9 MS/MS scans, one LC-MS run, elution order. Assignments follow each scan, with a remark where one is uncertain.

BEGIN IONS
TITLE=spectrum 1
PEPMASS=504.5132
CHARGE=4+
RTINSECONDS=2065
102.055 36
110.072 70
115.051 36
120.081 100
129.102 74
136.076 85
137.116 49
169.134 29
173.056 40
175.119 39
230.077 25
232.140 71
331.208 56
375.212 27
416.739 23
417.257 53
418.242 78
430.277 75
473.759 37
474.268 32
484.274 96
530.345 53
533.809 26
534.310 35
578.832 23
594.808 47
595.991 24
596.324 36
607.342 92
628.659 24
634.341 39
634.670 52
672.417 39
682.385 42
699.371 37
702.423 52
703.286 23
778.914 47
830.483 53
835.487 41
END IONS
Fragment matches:
- 102.055: imm(E)
- 110.072: imm(H)
- 115.051: y1-H2O
- 120.081: imm(F)
- 230.077: b2
- 417.257: y3
- 484.274: y8^2
- 530.345: y4
- 533.809: y9^2
- 595.991: y15^3
- 596.324: y15^3 M+1
- 607.342: y10^2
- 702.423: y6
- 703.286: b6
- 778.914: y13^2
- 830.483: y7
Suggested sequence: NDTKEDVFVHQTAIKRN
Confidence: very strong
Could also be: none in contention

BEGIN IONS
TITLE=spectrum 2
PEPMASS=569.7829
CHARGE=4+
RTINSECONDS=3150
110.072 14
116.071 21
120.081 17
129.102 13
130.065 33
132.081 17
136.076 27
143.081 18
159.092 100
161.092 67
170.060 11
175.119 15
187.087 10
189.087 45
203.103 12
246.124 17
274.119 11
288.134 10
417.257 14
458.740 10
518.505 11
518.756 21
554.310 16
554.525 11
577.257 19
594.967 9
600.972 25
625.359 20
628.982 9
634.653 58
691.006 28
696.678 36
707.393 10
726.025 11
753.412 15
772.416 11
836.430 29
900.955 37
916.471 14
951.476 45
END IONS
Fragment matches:
- 110.072: imm(H)
- 136.076: imm(Y)
- 159.092: imm(W)
- 161.092: a2
- 189.087: b2
- 600.972: y14^3
- 634.653: y15^3
- 696.678: y16^3
- 707.393: y11^2
- 836.430: y13^2
- 900.955: y14^2
- 951.476: y15^2
Suggested sequence: TSWTEEEDRIIYQ[Deamidated]AHKRL
Confidence: strong
Could also be: none in contention

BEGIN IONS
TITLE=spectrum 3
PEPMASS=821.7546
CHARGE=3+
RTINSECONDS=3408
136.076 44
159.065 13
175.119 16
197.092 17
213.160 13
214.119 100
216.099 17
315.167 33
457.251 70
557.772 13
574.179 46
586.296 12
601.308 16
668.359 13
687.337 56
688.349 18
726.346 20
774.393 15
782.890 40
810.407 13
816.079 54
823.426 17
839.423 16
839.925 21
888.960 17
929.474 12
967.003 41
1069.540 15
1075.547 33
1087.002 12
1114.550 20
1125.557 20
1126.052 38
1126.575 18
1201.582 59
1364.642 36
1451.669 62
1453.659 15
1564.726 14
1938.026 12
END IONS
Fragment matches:
- 136.076: imm(Y)
- 197.092: b2-NH3
- 214.119: b2
- 315.167: b3
- 601.308: y11^2
- 687.337: b7
- 726.346: y13^2
- 774.393: y14-NH3^2
- 782.890: y14^2
- 816.079: parent-NH3^3
- 823.426: b16-H2O^2
Suggested sequence: VNTSEGVVLLSYSGQ[Deamidated]KTEGPQRI
Confidence: weak
Could also be: VNTSEGVVLLSYSGQKTEGPQ[Deamidated]RI, weak

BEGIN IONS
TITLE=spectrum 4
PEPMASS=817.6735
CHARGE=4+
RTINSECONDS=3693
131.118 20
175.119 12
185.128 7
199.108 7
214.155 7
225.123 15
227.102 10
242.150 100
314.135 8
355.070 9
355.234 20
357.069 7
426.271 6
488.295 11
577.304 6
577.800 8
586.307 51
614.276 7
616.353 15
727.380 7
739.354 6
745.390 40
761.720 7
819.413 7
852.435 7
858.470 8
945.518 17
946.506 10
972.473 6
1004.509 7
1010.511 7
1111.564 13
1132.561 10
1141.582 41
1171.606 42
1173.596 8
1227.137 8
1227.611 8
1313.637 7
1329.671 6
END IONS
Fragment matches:
- 214.155: a2
- 225.123: b2-NH3
- 242.150: b2
- 314.135: internal-PES
- 355.234: b3
- 426.271: b4
- 577.800: y10-NH3^2
- 739.354: internal-PERPC[Carbamidomethyl]V
- 1141.582: y20^2
Suggested sequence: IQIASESSGIPERPC[Carbamidomethyl]VLTGTPESIEQ[Deamidated]AKRL
Confidence: weak
Could also be: none in contention

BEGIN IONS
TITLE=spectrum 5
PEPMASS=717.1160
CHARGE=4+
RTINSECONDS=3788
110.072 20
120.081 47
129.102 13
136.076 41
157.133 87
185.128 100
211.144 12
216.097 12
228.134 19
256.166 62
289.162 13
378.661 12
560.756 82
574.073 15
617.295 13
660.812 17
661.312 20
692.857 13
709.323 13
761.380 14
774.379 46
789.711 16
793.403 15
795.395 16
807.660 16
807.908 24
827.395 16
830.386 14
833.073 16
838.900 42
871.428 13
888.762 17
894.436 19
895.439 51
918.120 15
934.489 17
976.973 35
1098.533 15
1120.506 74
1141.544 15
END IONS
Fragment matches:
- 136.076: imm(Y)
- 157.133: a2
- 185.128: b2
- 211.144: internal-LP
- 228.134: internal-LN
- 256.166: b3
- 617.295: y10^2
- 774.379: y13^2
- 833.073: y21^3
- 894.436: y23^3
- 895.439: y15^2
- 918.120: y24^3
Suggested sequence: LAALN[Deamidated]TSKYLELNSLPSKETC[Carbamidomethyl]ENRL
Confidence: moderate
Could also be: LAALNTSKYLELNSLPSKETC[Carbamidomethyl]ENRL via the M+1 peak, very weak

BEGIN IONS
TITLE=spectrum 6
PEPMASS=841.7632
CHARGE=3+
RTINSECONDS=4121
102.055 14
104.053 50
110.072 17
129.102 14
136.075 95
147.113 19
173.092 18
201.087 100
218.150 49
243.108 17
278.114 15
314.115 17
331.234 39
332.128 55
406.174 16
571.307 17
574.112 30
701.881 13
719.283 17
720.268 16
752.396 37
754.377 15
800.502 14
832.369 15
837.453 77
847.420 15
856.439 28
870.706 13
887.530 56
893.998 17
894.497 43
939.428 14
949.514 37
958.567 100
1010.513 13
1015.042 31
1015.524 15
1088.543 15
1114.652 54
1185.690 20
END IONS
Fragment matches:
- 102.055: a1
- 104.053: imm(M)
- 136.075: imm(Y)
- 173.092: a2
- 201.087: b2
- 243.108: internal-NQ
- 314.115: b3-H2O
- 331.234: y3
- 332.128: b3
- 701.881: y14^2
- 719.283: b6-H2O
- 720.268: b6-NH3
- 752.396: y15^2
- 800.502: y7
- 832.369: b7-H2O
- 837.453: y17^2
- 887.530: y8
- 893.998: y18^2
- 949.514: y19-NH3^2
- 958.567: y9
- 1015.042: y20^2
- 1088.543: b21-NH3^2
- 1114.652: y11
- 1185.690: y12
Suggested sequence: EAMYNQLGLTGC[Carbamidomethyl]AGVASN[Deamidated]KLLAKL
Confidence: strong
Could also be: none in contention

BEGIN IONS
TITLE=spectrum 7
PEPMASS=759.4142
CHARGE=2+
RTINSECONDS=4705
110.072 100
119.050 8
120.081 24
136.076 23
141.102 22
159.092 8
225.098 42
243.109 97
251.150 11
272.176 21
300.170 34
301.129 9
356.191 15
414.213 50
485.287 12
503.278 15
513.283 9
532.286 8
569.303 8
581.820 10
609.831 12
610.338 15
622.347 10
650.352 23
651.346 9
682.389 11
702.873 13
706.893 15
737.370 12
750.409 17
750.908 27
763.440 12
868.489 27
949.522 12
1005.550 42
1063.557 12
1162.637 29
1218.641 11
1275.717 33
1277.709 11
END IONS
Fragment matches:
- 110.072: imm(H)
- 159.092: imm(W)
- 225.098: y2-H2O
- 243.109: y2
- 251.150: internal-LH
- 272.176: a2
- 300.170: b2
- 301.129: internal-WN
- 356.191: y3
- 414.213: b3
- 485.287: a4
- 503.278: y9^2
- 513.283: b4
- 532.286: b9^2
- 569.303: y5
- 581.820: b10^2
- 609.831: y11^2
- 610.338: y11^2 M+1
- 682.389: y6
- 702.873: y12^2
- 706.893: b12^2
- 737.370: b6
- 750.409: parent-H2O^2
- 750.908: parent-NH3^2
- 763.440: y7-H2O
- 868.489: y8
- 949.522: b8
- 1005.550: y9
- 1063.557: b9
- 1162.637: b10
- 1218.641: y11
- 1275.717: b11
Suggested sequence: IWNVHSVLNVLHS
Confidence: very strong
Could also be: none in contention

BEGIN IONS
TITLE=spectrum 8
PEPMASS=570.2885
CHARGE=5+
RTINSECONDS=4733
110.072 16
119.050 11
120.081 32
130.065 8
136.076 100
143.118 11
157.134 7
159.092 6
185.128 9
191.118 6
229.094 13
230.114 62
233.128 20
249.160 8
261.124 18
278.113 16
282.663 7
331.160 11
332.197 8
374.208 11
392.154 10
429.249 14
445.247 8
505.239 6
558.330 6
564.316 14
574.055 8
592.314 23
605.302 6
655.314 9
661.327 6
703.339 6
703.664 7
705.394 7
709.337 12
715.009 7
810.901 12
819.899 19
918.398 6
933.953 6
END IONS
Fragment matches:
- 110.072: imm(H)
- 120.081: imm(F)
- 136.076: imm(Y)
- 157.134: a2
- 159.092: imm(W)
- 185.128: b2
- 229.094: internal-NN
- 230.114: y2
- 233.128: internal-PY-CO
- 261.124: internal-PY
- 278.113: internal-YN
- 331.160: y3
- 332.197: b3
- 374.208: internal-PYL
- 392.154: internal-YNN
- 429.249: b4
- 505.239: internal-LYNN
- 564.316: a5
- 592.314: b5
- 705.394: b6
- 715.009: y17^3
- 810.901: y13-H2O^2
- 819.899: y13^2
- 918.398: y7
Suggested sequence: IAFPYLYNNLPHHVHLTWYHTPN
Confidence: strong
Could also be: none in contention

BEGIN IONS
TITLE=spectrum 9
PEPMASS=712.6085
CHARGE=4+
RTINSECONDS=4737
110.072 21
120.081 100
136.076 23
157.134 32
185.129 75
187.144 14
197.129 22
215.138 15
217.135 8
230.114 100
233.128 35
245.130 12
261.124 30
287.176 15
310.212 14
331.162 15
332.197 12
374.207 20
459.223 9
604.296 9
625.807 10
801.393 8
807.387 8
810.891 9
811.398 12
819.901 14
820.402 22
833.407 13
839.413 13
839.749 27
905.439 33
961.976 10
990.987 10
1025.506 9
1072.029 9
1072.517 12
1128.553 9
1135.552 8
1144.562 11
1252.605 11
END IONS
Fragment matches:
- 110.072: imm(H)
- 120.081: imm(F)
- 136.076: imm(Y)
- 157.134: a2
- 185.129: b2
- 187.144: internal-LT-CO
- 197.129: internal-LT-H2O
- 215.138: internal-LT
- 217.135: internal-FP-CO
- 230.114: y2
- 233.128: internal-PY-CO
- 245.130: internal-FP
- 261.124: internal-PY
- 331.162: y3
- 332.197: b3
- 374.207: internal-PYL
- 625.807: y10-NH3^2
- 810.891: y13-H2O^2
- 811.398: y13-H2O^2 M+1
- 819.901: y13^2
- 820.402: y13^2 M+1
- 839.413: y20^3
- 839.749: y20^3 M+1
- 1128.553: y18^2
Suggested sequence: IAFPYLYNNLPHHVHLTWYHTPN
Confidence: strong
Could also be: none in contention

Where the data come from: The sample is from Homo sapiens. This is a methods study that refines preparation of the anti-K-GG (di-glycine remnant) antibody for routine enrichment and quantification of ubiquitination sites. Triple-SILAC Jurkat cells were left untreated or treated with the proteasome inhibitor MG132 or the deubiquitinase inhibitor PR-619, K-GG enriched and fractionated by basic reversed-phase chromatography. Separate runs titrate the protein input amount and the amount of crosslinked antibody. Experimental condition: strain: Jurkat; extract: K-GG peptide immunoprecipitation; method: SILAC triple labelling (light/medium/heavy), basic reversed-phase fractionation; fraction: basic reversed-phase fraction 4. The experiment used HCD for fragmentation.